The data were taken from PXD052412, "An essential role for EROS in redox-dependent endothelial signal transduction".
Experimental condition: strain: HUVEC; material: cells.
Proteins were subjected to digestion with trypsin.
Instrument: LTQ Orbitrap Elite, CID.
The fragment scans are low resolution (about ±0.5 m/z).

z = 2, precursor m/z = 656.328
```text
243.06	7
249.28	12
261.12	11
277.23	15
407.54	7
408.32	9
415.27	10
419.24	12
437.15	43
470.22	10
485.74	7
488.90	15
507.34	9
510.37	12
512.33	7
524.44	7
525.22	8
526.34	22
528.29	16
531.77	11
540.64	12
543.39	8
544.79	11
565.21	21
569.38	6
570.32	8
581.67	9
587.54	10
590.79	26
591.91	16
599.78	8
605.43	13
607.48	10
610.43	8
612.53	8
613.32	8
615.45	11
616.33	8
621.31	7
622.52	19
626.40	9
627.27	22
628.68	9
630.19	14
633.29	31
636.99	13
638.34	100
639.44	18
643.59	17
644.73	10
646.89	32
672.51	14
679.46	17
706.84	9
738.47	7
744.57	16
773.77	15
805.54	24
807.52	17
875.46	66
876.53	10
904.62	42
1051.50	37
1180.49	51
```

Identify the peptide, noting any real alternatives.
TSFTPVGDVFEL - 99%

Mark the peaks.
y2-H2O = 243.06, y2 = 261.12, y3 = 408.32, b4-H2O = 419.24, b4 = 437.15, y4 = 507.34, b6-H2O = 615.45, y5 = 622.52, b6 = 633.29, p-H2O++ = 646.89, y6 = 679.46, b8 = 805.54, y8 = 875.46, y8 isotope = 876.53, b9 = 904.62, b10 = 1051.50, b11 = 1180.49

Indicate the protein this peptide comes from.
Dolichyl-diphosphooligosaccharide--protein glycosyltransferase subunit 2 (RPN2, P04844), residues 323 to 334.

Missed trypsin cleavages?
Missed sites: 0.

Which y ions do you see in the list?
y2, y3, y4, y5, y6 and y8.

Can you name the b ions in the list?
b4, b6, b8, b9, b10 and b11.